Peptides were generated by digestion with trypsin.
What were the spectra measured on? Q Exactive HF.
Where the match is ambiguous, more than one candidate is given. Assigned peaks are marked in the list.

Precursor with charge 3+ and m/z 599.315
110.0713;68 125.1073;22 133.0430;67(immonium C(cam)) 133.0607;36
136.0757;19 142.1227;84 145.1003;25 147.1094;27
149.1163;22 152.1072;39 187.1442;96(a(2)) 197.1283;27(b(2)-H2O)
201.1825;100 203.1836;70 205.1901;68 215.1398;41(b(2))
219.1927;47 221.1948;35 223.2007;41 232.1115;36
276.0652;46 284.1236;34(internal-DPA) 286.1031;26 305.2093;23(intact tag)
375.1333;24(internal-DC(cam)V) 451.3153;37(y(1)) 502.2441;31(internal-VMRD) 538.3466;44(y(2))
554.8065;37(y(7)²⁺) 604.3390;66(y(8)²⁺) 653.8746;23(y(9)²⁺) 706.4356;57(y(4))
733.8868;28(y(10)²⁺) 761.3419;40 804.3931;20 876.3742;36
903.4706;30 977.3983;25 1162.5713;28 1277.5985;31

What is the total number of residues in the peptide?
A total of 13 residues.

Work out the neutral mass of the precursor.
The m/z less the proton mass (1.00728), all multiplied by 3, is 1794.923 Da.

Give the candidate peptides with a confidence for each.
#1 LTDC(cam)VVMRDPASK(itraq8) (confidence 0.99)

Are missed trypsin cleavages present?
1 missed: after R8.